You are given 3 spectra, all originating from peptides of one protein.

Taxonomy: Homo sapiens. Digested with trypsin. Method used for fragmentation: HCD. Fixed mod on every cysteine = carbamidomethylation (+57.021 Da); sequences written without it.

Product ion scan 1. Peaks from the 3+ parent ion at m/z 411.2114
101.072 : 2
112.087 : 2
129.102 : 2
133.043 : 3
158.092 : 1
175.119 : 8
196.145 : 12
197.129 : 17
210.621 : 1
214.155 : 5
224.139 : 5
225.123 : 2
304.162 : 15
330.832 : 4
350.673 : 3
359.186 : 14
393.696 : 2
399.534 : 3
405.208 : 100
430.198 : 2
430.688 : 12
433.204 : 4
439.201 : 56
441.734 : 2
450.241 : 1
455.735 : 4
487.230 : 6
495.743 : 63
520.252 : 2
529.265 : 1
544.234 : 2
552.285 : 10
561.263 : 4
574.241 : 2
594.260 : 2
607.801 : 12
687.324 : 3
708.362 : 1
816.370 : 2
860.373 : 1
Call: QLLCRQEER
Confidence: 99%
Close rivals: none found
Fragment matches: a1 = 101.072; R-NH3 immonium = 112.087; C(cam) immonium = 133.043; y1-NH3 = 158.092; y1 = 175.119; a2 = 214.155; b2-H2O = 224.139; b2-NH3 = 225.123; y2 = 304.162; y7^3 = 330.832; y5-NH3^2 = 350.673; y5^2 = 359.186; parent-H2O^3 = 405.208; y6-H2O^2 = 430.198; y6-NH3^2 = 430.688; y3 = 433.204; y6^2 = 439.201; b7-H2O^2 = 455.735; y7-NH3^2 = 487.230; y7^2 = 495.743; b8-H2O^2 = 520.252; y4-NH3 = 544.234; y8^2 = 552.285; y4 = 561.263; internal CRQE = 574.241; y6-NH3 = 860.373

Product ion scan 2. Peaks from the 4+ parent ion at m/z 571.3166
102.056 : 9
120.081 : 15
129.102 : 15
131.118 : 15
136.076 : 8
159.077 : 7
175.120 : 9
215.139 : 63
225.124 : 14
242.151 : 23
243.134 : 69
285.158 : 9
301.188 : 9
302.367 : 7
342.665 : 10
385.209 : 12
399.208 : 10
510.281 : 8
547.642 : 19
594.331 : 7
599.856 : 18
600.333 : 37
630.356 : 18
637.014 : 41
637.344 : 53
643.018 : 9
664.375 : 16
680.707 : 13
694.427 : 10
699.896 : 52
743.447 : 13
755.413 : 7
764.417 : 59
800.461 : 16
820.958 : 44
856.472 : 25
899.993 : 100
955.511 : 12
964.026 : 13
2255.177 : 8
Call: LELQSALEAEIRAKQGLQER
Confidence: 99%
Close rivals: none found
Fragment matches: E immonium = 102.056; internal SA = 159.077; y1 = 175.120; a2 = 215.139; b2-H2O = 225.124; internal LQ = 242.151; b2 = 243.134; internal ALEA = 385.209; y14^3 = 547.642; y10^2 = 599.856; y16^3 = 600.333; y17^3 = 643.018; y11^2 = 664.375; y18^3 = 680.707; y12^2 = 699.896; y13-H2O^2 = 755.413; y13^2 = 764.417; y14^2 = 820.958; y15^2 = 856.472; y16^2 = 899.993; b9 = 955.511; y17^2 = 964.026

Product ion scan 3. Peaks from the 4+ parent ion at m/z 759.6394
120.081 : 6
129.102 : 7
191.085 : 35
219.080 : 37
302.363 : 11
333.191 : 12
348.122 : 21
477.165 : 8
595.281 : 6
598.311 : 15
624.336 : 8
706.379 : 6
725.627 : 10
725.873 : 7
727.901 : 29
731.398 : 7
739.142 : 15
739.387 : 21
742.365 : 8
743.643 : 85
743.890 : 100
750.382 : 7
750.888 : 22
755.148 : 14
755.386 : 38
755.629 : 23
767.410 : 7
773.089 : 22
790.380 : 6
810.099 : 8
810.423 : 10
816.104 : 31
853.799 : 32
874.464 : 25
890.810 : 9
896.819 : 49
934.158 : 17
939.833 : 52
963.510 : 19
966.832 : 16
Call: M[+15.9949]AEELESLRNVGTQTLPARPLDHQWK
Confidence: 99%
Close rivals: none found
Fragment matches: y1-H2O = 129.102; a2 = 191.085; b2 = 219.080; y2 = 333.191; b3 = 348.122; b4 = 477.165; b10^2 = 595.281; y4 = 598.311; y10^2 = 624.336; y18^3 = 706.379; y12^2 = 731.398; parent-CH4SO^4 = 743.643; parent-CH4SO^4 13C = 743.890; parent-H2O^4 = 755.148; parent-NH3^4 = 755.386; y20^3 = 773.089; y21^3 = 816.104; y22^3 = 853.799; y15^2 = 874.464; y23^3 = 896.819; y24^3 = 939.833; y25^3 = 963.510

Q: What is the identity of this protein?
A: Serine/threonine-protein kinase MRCK gamma (CDC42BPG, Q6DT37).